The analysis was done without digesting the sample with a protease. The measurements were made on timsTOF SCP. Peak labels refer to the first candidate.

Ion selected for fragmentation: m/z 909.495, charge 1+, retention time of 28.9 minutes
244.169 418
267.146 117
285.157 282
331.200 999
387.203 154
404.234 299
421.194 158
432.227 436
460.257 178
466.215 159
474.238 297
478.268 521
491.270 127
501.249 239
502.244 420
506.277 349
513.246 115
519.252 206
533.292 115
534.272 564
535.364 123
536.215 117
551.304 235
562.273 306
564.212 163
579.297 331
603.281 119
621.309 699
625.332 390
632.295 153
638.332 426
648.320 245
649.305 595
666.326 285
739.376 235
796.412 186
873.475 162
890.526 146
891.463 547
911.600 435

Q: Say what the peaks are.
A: y3 (331.200); b6-NH3 (649.305); parent-H2O (891.463); y4 (478.268); b4 (432.227); a6 (638.332); y2 (244.169); y5 (625.332); b5 (579.297); b5-NH3 (562.273); a4 (404.234); b6 (666.326); b3 (285.157); b6-H2O (648.320); a5 (551.304); y6 (739.376); y7 (796.412); y4-H2O (460.257); internal GNFF (466.215)

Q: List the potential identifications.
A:
* LGNFFSPK, probability 0.99

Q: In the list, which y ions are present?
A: y2, y3, y4, y5, y6 and y7.

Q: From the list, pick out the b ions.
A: b3, b4, b5 and b6.

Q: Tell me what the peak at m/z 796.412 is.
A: The ion observed at m/z 796.412 is y7. It represents the last 7 residues (GNFFSPK), charge 1+.